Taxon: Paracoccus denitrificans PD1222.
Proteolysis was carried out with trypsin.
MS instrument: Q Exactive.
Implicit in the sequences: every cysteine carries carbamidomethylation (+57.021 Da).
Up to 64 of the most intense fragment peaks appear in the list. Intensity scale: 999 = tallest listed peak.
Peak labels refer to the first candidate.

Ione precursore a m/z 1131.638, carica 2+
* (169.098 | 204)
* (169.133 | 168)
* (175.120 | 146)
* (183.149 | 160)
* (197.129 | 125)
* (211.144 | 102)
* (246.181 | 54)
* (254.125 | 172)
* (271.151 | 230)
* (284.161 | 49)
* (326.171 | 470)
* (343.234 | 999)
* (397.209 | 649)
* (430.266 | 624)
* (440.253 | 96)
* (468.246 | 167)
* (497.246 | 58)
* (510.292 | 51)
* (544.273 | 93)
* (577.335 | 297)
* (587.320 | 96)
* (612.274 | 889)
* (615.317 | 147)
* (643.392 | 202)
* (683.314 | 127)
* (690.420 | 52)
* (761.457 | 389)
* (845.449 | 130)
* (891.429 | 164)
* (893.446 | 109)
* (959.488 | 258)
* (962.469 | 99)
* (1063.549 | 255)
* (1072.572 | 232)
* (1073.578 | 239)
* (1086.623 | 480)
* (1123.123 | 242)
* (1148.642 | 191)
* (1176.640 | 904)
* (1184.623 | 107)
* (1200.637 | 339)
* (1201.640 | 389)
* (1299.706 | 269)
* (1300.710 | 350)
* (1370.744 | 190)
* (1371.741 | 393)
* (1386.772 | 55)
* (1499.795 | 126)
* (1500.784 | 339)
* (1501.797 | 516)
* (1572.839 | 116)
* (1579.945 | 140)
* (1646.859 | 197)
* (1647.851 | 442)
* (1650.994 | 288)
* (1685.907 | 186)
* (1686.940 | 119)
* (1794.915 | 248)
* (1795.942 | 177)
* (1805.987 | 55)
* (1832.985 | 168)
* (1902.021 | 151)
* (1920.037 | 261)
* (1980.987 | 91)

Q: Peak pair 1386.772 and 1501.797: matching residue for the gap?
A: Peak-to-peak difference 115.025; matches aspartate (D), residue mass 115.027.

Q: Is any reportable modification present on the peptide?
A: No modifications to list.

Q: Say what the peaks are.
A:
  343.234 y3
  1176.640 b11
  612.274 b5
  397.209 internal DAPI
  430.266 y4
  1501.797 b14
  1086.623 y10
  326.171 internal PID
  761.457 y7
  577.335 y5
  1650.994 y16
  1920.037 b18
  1063.549 b10
  1123.123 precursor-NH3(2+)
  271.151 b2
  169.098 internal AP
  1148.642 a11
  1685.907 b16
  254.125 b2-NH3
  1832.985 b17
  169.133 internal PV-CO
  183.149 internal PI-CO
  1902.021 b18-H2O
  1579.945 y15
  683.314 b6
  197.129 internal PV
  1572.839 b15
  893.446 b8
  211.144 internal PI
  497.246 b4
  1386.772 b13
  246.181 y2
  690.420 y6
  510.292 internal PIDAI
  284.161 internal SPV

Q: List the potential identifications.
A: NRPEDAPIGLIPIDAIFSPVK - probable, 90%

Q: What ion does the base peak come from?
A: For m/z 343.234, the assignment is y3: the last 3 residues (PVK), charge 1+.

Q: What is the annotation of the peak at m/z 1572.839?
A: m/z 1572.839 corresponds to b15, i.e. the first 15 residues (NRPEDAPIGLIPIDA), charge 1+.